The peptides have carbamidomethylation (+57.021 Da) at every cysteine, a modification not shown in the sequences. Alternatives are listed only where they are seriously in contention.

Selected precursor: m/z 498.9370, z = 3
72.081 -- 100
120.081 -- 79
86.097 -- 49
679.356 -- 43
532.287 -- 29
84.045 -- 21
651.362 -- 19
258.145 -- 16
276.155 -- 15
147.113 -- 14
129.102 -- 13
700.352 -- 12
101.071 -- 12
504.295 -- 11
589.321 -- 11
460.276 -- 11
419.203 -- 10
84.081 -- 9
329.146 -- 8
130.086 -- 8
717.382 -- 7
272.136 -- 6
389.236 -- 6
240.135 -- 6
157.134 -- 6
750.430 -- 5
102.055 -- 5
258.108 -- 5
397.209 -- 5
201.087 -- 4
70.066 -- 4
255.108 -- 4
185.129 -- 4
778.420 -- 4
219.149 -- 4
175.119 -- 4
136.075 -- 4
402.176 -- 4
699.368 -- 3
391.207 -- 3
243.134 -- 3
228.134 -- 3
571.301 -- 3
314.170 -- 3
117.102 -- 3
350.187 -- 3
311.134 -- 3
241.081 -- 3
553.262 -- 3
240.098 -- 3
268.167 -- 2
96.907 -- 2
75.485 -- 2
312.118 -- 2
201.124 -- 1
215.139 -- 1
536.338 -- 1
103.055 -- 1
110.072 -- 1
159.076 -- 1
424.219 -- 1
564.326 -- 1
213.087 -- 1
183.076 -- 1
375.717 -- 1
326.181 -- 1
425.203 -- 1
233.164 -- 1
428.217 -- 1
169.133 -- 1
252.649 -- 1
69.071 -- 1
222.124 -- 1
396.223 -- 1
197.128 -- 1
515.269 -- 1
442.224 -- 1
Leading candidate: DRFLFVQEAIEK
Certainty: almost certain, 99%
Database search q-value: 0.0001
Fragment annotation: [(147.113, "y1"), (276.155, "y2"), (389.236, "y3"), (460.276, "y4"), (589.321, "y5"), (717.382, "y6"), (272.136, "b2"), (419.203, "b3"), (532.287, "b4"), (679.356, "b5"), (778.420, "b6"), (129.102, "y1-H2O"), (130.086, "y1-NH3"), (258.145, "y2-H2O"), (699.368, "y6-H2O"), (700.352, "y6-NH3"), (350.187, "y6-H2O++"), (255.108, "b2-NH3"), (402.176, "b3-NH3"), (391.207, "a3"), (504.295, "a4"), (651.362, "a5"), (750.430, "a6"), (157.134, "AI-CO internal"), (183.076, "EA-H2O internal"), (185.129, "AI internal"), (201.087, "EA internal"), (215.139, "IE-CO internal"), (228.134, "VQ internal"), (240.098, "QE-H2O internal"), (243.134, "IE internal"), (258.108, "QE internal"), (311.134, "QEA-H2O internal"), (314.170, "EAI internal"), (329.146, "QEA internal"), (428.217, "VQEA internal"), (564.326, "RFLF internal"), (72.081, "imm(V)"), (84.045, "imm(E-H2O)"), (84.081, "imm(K-NH3)"), (86.097, "imm(L/I)"), (101.071, "imm(Q)"), (102.055, "imm(E)"), (120.081, "imm(F)")]

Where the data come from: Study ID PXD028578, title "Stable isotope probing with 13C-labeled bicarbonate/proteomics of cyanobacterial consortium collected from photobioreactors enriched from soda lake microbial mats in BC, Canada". The sample: organism: cyanobacterial consortium (Candidatus Phormidium alkaliphilum with heterotrophic bacteria); material: cell pellet; treatment: 13C-bicarbonate (2% 13C); setting: stirred photobioreactor, 16:8 h light:dark. Enzymatic digestion was performed using trypsin. Instrument = Q Exactive; fragmentation = HCD.